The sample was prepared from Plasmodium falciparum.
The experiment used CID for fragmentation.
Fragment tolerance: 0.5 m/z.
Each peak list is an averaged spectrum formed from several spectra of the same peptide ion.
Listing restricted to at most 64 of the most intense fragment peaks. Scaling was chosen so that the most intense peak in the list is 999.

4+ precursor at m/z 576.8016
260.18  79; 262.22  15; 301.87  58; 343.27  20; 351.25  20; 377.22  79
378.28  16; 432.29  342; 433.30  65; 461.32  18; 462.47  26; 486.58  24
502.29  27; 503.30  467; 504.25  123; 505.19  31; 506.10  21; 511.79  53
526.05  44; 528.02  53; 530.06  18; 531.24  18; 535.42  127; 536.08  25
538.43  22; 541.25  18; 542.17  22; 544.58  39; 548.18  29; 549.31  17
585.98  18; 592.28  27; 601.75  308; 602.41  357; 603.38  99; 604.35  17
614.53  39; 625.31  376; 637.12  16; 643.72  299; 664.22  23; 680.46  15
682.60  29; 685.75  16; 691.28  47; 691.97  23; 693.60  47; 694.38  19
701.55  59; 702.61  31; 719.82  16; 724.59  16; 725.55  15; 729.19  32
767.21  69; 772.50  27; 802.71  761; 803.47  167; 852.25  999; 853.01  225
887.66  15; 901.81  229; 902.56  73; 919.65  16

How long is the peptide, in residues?
It contains 20 residues.

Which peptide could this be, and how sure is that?
- FNDPHLKPC(cam)YLFAVVAGDLK (prob. 99%)

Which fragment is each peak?
260.18	y2
432.29	y4
503.30	y5
602.41	y6
701.55	y7
772.50	y8
643.72	y17^3+
377.22	b3
693.60	b11^2+
802.71	b13^2+
535.42	b13^3+
852.25	b14^2+
901.81	b15^2+
601.75	b15^3+
625.31	b16^3+
378.28	b3 13C
433.30	y4 13C
504.25	y5 13C
603.38	y6 13C
702.61	y7 13C

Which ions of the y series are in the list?
y2, y4, y5, y6, y7, y8 and y17.

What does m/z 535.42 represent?
mz=535.42; ion=b13^3+; description=the first 13 residues (FNDPHLKPCYLFA), charge 3+

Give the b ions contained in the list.
b3, b11, b13, b14, b15 and b16.

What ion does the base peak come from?
m/z 852.25 corresponds to b14^2+, i.e. the first 14 residues (FNDPHLKPCYLFAV), charge 2+.